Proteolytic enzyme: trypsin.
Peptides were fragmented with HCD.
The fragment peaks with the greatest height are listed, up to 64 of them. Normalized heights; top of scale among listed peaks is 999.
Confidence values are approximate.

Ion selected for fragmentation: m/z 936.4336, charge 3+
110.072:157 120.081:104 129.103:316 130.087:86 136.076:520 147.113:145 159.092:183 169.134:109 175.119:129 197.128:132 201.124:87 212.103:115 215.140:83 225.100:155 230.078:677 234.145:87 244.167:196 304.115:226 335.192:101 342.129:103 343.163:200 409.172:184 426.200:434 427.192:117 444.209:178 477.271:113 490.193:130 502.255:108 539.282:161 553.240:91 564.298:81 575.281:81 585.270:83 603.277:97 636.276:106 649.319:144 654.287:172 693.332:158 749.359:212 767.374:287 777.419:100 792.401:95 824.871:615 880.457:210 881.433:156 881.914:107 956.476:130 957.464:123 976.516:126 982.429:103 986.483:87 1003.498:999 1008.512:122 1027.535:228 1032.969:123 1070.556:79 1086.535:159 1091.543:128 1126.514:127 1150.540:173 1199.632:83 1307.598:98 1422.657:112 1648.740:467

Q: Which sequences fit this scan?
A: DNLTLWTSDIPEDSEDAQKGDAATSK
ID confidence: secure, 99%
Not ruled out: none

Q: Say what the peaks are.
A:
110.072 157 ?
120.081 104 ?
129.103 316 y1-H2O
130.087 86 y1-NH3
136.076 520 ?
147.113 145 y1
159.092 183 y3-H2O++
169.134 109 ?
175.119 129 ?
197.128 132 ?
201.124 87 ?
212.103 115 ?
215.140 83 ?
225.100 155 ?
230.078 677 b2
234.145 87 y2
244.167 196 ?
304.115 226 internal TSD
335.192 101 y3
342.129 103 internal PED
343.163 200 b3
409.172 184 ?
426.200 434 b4-H2O
427.192 117 ?
444.209 178 b4
477.271 113 y5
490.193 130 internal WTSD
502.255 108 ?
539.282 161 b5-H2O
553.240 91 ?
564.298 81 ?
575.281 81 ?
585.270 83 ?
603.277 97 ?
636.276 106 ?
649.319 144 y7
654.287 172 ?
693.332 158 ?
749.359 212 ?
767.374 287 ?
777.419 100 y8
792.401 95 ?
824.871 615 y16++
880.457 210 ?
881.433 156 ?
881.914 107 ?
956.476 130 ?
957.464 123 ?
976.516 126 y10
982.429 103 y19++
986.483 87 ?
1003.498 999 ?
1008.512 122 ?
1027.535 228 ?
1032.969 123 y20++
1070.556 79 ?
1086.535 159 ?
1091.543 128 y11
1126.514 127 ?
1150.540 173 ?
1199.632 83 ?
1307.598 98 y13
1422.657 112 y14
1648.740 467 y16